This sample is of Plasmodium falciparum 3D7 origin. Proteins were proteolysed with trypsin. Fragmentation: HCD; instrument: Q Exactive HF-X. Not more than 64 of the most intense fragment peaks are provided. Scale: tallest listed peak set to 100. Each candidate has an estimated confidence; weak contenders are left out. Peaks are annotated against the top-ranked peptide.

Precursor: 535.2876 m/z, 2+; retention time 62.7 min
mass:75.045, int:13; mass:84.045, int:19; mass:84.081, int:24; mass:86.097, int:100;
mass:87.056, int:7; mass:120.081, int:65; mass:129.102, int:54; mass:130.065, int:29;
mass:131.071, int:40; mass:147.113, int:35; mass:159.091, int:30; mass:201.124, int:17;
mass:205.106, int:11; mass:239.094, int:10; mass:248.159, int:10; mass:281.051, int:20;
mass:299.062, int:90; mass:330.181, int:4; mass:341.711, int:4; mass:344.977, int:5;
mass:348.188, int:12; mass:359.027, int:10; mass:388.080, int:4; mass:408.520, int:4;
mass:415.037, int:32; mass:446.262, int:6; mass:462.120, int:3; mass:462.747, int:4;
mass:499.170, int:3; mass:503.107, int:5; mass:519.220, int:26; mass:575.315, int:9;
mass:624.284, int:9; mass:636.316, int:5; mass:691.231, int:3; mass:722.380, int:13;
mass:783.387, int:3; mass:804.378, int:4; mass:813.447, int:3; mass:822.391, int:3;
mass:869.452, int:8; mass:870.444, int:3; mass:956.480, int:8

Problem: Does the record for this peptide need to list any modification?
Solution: No, there is none to report.

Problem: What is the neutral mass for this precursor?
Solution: 1068.561 Da, which is the difference m/z − 1.00728 multiplied by 2.

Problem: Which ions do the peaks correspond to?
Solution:
imm(L/I)	86.097
imm(F)	120.081
y1-18	129.102
y1	147.113
imm(K-17)	84.081
b2	201.124
b6	722.380
b3	348.188
y5	575.315
y8	956.480
y7	869.452
imm(N)	87.056
b3-18	330.181

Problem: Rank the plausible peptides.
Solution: LSFFNISNK, near certain, 99%